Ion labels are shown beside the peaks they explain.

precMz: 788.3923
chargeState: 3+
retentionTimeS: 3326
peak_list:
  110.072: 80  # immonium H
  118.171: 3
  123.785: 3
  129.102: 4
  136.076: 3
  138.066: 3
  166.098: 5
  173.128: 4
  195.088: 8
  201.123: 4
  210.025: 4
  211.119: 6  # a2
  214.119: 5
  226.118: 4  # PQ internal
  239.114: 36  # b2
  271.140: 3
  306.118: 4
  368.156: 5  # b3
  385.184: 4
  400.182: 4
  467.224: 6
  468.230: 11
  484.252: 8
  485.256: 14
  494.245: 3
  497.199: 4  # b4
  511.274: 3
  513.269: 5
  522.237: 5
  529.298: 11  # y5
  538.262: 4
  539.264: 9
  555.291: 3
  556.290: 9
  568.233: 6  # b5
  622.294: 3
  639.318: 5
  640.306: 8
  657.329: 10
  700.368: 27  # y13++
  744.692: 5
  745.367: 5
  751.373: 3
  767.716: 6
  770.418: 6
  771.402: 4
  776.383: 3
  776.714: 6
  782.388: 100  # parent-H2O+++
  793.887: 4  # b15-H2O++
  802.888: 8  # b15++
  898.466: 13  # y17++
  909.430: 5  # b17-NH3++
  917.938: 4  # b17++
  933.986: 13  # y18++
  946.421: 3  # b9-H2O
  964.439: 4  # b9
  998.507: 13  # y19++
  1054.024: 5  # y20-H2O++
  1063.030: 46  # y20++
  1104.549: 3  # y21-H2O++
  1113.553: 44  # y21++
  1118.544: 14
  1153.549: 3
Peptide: HTEEAPALDAARARDTEPQTAL
Assignment confidence: 0.90
Modified residues: none
Chemical formula: C98H159N31O37
Calculated mass: 2362.1513 Da
Precursor error: +1.6 ppm
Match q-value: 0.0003
Neutral mass: 2362.155 Da
Stretches of unproven order: P6-D9, A10-D15, T16-E17, P18-L22

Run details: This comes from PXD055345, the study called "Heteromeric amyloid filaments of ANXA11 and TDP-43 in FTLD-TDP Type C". The biological source of the sample is Homo sapiens. Sample conditions: material: prefrontal cortex, sarkosyl-insoluble filament extract; clinical group: FTLD-TDP type C; extract: sarkosyl-insoluble, chymotrypsin digest; fraction: 1. Digestion enzyme: chymotrypsin. Instrument: Q Exactive Plus (fragmentation by HCD).